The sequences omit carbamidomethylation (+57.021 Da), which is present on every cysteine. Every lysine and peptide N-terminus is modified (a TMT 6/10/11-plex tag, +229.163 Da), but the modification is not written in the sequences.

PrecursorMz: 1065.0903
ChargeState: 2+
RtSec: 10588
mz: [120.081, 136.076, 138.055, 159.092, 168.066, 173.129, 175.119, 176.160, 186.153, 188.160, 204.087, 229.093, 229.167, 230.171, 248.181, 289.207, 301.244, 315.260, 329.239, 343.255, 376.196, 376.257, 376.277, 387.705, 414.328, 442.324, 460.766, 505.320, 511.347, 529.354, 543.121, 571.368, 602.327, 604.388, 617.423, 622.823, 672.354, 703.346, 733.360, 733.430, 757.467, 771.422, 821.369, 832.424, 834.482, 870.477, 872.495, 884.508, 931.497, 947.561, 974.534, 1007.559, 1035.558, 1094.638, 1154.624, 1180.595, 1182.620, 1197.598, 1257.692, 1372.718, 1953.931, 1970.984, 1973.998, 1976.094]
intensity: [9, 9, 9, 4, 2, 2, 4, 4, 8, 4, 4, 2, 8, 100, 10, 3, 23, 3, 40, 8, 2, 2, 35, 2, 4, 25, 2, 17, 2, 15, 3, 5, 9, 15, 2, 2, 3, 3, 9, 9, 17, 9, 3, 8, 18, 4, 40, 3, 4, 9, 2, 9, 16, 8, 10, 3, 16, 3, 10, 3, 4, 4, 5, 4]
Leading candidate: VLSLDDYFITEVEK, near certain, 99%
Formula: C93[13C]8H159N17[15N]2O30; Precursor error: -2.3 ppm; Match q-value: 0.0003; Source protein: YLP motif-containing protein 1 (YLPM1, P49750); Taxon: Homo sapiens
Interpreted peaks: imm. F at 120.081 | imm. Y at 136.076 | whole tag at 230.171 | a1 at 301.244 | b1 at 329.239 | y1 at 376.277 | a2 at 414.328 | b2 at 442.324 | y2 at 505.320 | b3-H2O at 511.347 | b3 at 529.354 | y3 at 604.388 | y4 at 733.430 | b5 at 757.467 | y5 at 834.482 | b6 at 872.495 | y6 at 947.561 | a7 at 1007.559 | b7 at 1035.558 | y7 at 1094.638 | b8 at 1182.620 | y8 at 1257.692 | y9 at 1372.718

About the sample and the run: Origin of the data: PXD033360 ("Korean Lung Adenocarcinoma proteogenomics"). The biological source of the sample is Homo sapiens. Sample details: material: lung tissue; clinical group: never-smoker lung adenocarcinoma without EGFR or ALK alteration; extract: tryptic peptides, high-pH reversed-phase fraction, global proteome; fraction: 21. Protease: trypsin. Spectra were acquired by HCD fragmentation; the instrument was Q Exactive.